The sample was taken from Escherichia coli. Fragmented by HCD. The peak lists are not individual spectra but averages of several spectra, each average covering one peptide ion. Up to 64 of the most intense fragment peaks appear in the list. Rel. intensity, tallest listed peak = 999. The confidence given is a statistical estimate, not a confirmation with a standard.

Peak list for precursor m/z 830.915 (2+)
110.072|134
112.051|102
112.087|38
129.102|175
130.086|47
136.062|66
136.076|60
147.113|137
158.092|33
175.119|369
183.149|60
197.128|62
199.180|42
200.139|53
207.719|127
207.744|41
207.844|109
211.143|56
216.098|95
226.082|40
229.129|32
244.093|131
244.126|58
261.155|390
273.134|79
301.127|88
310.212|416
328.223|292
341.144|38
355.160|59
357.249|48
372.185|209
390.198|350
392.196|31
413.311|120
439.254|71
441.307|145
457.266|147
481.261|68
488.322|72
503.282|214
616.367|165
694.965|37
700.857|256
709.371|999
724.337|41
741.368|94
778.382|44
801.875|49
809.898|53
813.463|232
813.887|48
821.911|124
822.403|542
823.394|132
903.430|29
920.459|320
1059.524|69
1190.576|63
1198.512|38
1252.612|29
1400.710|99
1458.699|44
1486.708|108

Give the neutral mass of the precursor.
A neutral mass of 1659.815 Da follows from (m/z − 1.00728) × 2.

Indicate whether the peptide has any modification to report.
Modifications to report: none.

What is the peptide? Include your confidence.
* NEPLMRPVNSNYAR - 0.99

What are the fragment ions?
  112.087 immonium R-NH3
  136.076 immonium Y
  158.092 y1-NH3
  175.119 y1
  183.149 int. PL-CO
  197.128 int. PV
  211.143 int. PL
  216.098 a2
  226.082 b2-H2O
  229.129 y2-NH3
  244.093 b2
  341.144 b3
  392.196 y3-NH3
  700.857 y12-NH3^2+
  709.371 y12^2+
  724.337 y6
  741.368 b6
  821.911 p-H2O^2+
  822.403 p-NH3^2+
  903.430 y8-NH3
  920.459 y8
  1059.524 y9-NH3
  1190.576 y10-NH3
  1252.612 b11
  1400.710 y12-NH3
  1458.699 a13
  1486.708 b13

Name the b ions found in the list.
b2, b3, b6, b11 and b13.

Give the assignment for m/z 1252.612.
For m/z 1252.612, the assignment is b11: the first 11 residues (NEPLMRPVNSN), charge 1+.